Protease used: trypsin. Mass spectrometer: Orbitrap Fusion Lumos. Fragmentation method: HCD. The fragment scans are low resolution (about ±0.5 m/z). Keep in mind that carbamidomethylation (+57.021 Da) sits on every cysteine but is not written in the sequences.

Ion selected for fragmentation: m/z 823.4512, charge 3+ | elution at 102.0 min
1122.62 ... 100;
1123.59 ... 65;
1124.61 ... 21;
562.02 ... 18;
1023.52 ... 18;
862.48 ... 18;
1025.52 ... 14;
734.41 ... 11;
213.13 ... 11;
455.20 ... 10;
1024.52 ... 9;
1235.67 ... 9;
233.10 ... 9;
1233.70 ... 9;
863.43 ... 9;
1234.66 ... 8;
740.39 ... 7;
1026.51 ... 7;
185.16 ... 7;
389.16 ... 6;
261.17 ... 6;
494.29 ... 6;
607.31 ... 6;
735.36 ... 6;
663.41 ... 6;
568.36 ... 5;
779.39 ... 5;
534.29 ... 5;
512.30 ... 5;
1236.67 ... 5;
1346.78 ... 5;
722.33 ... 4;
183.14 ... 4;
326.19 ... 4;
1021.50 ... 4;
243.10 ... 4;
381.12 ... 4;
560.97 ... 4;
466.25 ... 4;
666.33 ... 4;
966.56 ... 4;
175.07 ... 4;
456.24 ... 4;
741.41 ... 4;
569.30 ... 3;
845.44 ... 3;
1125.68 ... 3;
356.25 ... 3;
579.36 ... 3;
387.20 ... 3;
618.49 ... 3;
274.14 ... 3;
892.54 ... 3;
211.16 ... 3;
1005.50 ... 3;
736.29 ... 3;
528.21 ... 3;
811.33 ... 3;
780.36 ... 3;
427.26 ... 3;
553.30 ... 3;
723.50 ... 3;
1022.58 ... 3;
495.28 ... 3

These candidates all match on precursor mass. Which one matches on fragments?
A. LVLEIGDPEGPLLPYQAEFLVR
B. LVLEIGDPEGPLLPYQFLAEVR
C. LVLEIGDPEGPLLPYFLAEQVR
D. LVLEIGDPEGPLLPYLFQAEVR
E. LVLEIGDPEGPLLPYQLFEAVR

A

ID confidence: high
Peak labels:
175.07,y1
274.14,y2
387.20,y3
534.29,y4
663.41,y5
734.41,y6
862.48,y7
1025.52,y8
1122.62,y9
562.02,y9(2+)
1235.67,y10
213.13,b2
326.19,b3
455.20,b4
568.36,b5
740.39,b7
966.56,b9
1023.52,b10
560.97,b11(2+)
1233.70,b12
1346.78,b13
845.44,y7-NH3
607.31,b6-H2O
1005.50,b10-H2O
185.16,a2
427.26,a4
456.24,b4 13C
735.36,y6 13C
741.41,b7 13C
863.43,y7 13C
1024.52,b10 13C
1026.51,y8 13C
1123.59,y9 13C
1234.66,b12 13C
1236.67,y10 13C